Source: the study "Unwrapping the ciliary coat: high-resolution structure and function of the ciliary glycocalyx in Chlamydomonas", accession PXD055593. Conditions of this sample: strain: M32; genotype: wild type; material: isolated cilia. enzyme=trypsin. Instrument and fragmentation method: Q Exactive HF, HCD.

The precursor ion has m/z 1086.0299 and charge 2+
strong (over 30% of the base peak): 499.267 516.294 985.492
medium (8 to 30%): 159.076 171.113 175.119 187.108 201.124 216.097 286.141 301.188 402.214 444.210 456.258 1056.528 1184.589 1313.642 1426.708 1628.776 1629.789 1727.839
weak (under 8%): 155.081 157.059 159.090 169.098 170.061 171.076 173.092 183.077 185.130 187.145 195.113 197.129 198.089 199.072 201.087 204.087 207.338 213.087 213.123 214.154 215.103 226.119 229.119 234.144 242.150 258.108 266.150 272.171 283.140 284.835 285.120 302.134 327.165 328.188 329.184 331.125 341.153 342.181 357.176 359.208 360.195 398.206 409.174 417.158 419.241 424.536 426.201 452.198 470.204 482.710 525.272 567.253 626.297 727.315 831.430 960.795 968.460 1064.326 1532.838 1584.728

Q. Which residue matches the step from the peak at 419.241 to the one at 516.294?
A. The difference is 97.053, which corresponds to proline (P), residue mass 97.053.

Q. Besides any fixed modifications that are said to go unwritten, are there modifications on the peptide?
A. No reportable modification.

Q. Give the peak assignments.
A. 155.081 is internal PG, 159.076 is b2, 159.090 is Imm-W, 169.098 is internal AP, 171.113 is internal GL, 175.119 is y1, 187.108 is internal VS, 195.113 is internal PP, 198.089 is b3-H2O, 201.124 is internal LD-CO, 215.103 is internal DV, 216.097 is b3, 226.119 is internal APG, 229.119 is internal LD, 242.150 is internal AGL, 258.108 is internal EGA, 286.141 is internal GLD, 301.188 is a4, 302.134 is internal DVS, 328.188 is internal LDV, 329.184 is b4, 342.181 is internal PPF, 357.176 is internal AGLD, 402.214 is y3-NH3, 419.241 is y3, 426.201 is b5-H2O, 444.210 is b5, 470.204 is internal PGWE, 499.267 is y4-NH3, 516.294 is y4, 525.272 is b6-H2O, 567.253 is internal PGWEP, 968.460 is y8-NH3, 985.492 is y8, 1056.528 is y9, 1184.589 is y11, 1313.642 is y12, 1426.708 is y13, 1628.776 is y15, 1629.789 is y15 13C, 1727.839 is y16

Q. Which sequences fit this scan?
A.
- SAGLDVSDIEGAAPGWEPPFR, 99%

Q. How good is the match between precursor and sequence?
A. The mass error is +5.6 ppm, as the calculated m/z is 1086.0238.

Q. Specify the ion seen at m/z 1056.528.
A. The peak at m/z 1056.528 is assigned to y9, which represents the last 9 residues (APGWEPPFR), charge 1+.

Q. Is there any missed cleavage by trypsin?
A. None present.

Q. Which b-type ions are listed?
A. b2, b3, b4 and b5.